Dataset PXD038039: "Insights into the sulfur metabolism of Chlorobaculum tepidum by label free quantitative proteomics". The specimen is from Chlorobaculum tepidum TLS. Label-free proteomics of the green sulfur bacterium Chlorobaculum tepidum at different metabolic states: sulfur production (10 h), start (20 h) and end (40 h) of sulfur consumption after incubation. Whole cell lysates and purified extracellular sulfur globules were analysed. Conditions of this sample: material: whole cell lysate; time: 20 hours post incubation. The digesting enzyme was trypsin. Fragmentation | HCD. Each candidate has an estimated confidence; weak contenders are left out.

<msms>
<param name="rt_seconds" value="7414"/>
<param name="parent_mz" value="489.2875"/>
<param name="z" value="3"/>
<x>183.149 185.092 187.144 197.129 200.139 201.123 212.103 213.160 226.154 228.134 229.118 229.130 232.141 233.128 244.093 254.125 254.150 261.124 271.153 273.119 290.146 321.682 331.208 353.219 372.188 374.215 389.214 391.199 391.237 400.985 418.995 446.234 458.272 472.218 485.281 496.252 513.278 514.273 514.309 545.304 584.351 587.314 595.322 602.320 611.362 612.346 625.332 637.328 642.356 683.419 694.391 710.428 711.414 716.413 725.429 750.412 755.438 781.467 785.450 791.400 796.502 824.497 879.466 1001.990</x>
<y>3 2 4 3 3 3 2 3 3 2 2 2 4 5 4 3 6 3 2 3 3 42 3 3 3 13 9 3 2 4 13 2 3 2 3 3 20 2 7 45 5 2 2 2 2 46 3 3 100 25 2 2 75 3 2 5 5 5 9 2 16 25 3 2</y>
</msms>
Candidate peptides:
  NRIEVVLPGVVDR (99%)
Mods: none | Matched intensity: 77% | Bonds covered: 8 of 12 | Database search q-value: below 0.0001 | Measured neutral mass: 1464.841 Da | Residues whose order the peaks leave open: N1-R2, I3-E4, G9-V10, D12-R13
Interpreted peaks: 642.356 y6, 711.414 b6, 612.346 b5, 545.304 y5, 321.682 y6^2, 824.497 b7, 683.419 a6, 513.278 b4, 796.502 a7, 389.214 y3, 254.150 internal PGV, 584.351 a5, 755.438 y7, 372.188 y3-17, 213.160 internal VL, 625.332 y6-17, 273.119 y2-17, 496.252 b4-17, 201.123 internal EV-28, 353.219 internal PGVV, 290.146 y2, 254.125 b2-17, 485.281 a4, 229.118 internal EV, 271.153 b2, 595.322 b5-17, 694.391 b6-17